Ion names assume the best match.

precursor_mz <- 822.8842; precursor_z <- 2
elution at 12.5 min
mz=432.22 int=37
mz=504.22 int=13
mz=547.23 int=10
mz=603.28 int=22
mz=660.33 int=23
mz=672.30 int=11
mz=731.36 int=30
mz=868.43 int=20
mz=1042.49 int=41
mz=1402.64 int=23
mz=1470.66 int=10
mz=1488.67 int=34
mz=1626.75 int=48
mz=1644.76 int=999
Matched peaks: 432.22 [y3] | 660.33 [y5] | 731.36 [y6] | 868.43 [y7] | 1042.49 [y9] | 1488.67 [y13] | 504.22 [b5] | 603.28 [b6] | 1470.66 [b14] | 672.30 [b7-H2O] | 1644.76 [p]
Likeliest peptide: GVSMEVSSHALDQER (almost certain, 99%)
Molecular formula: C66H109N21O26S | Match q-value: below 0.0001 | Protein match: UDP-N-acetylmuramoyl-L-alanyl-D-glutamate--2,6-diaminopimelate ligase (murE, B2UPL3) | Protein positions: 176-190 | Taxon: Akkermansia muciniphila

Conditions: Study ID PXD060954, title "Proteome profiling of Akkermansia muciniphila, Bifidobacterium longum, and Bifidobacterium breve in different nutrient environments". Species: Akkermansia muciniphila ATCC BAA-835. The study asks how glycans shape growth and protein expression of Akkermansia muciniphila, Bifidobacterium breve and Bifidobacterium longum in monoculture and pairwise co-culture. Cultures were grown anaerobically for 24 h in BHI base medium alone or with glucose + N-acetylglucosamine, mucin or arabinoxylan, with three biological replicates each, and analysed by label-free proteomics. Recorded for this sample: strain: ATCC BAA-835; treatment: monoculture; medium: BHI base medium; material: cell pellet; time: 24 h. Protease: trypsin. Data acquired on timsTOF Pro.